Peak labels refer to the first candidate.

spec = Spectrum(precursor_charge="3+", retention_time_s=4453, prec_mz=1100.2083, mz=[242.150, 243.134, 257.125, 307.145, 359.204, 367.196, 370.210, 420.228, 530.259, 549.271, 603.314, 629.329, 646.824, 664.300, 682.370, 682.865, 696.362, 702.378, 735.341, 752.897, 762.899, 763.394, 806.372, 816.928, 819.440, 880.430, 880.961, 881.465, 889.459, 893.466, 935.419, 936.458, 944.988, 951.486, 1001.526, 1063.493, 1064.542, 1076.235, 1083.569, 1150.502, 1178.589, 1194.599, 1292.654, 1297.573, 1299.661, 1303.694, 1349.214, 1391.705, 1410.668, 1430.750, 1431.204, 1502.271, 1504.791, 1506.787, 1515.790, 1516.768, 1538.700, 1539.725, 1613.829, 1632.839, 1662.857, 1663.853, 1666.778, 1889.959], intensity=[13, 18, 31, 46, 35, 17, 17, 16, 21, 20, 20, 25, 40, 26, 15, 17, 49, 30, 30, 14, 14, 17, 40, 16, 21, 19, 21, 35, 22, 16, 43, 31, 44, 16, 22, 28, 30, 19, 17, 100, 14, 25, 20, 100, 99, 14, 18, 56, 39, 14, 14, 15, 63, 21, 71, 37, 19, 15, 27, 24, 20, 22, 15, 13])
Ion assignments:
307.145 → y2
420.228 → y3
549.271 → y4
664.300 → y5
735.341 → y6
806.372 → y7
935.419 → y8
1063.493 → y9
1150.502 → y10
1297.573 → y11
1410.668 → y12
1538.700 → y13
1666.778 → y14
243.134 → b2
880.430 → b7
951.486 → b8
1064.542 → b9
1178.589 → b10
1292.654 → b11
646.824 → b11(2+)
1391.705 → b12
696.362 → b12(2+)
1504.791 → b13
752.897 → b13(2+)
1632.839 → b14
816.928 → b14(2+)
880.961 → b15(2+)
944.988 → b16(2+)
1001.526 → b17(2+)
936.458 → b16-NH3(2+)
1431.204 → b25-H2O(2+)
242.150 → internal LQ
257.125 → internal QQ
370.210 → internal LQQ
881.465 → b15(2+)+i
Possible peptides: {"LELC(+57.02)AVH(+57.02)ALNNVLQQQLFSQEAADEIC(+57.02)K": "more likely than not"}

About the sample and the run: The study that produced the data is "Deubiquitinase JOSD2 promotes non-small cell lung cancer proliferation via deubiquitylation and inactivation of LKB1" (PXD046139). The sample is from Homo sapiens. Experimental condition: material: cell lysate affinity pull-down. Digestion: trypsin. Spectra from Q Exactive Plus, fragmentation method HCD.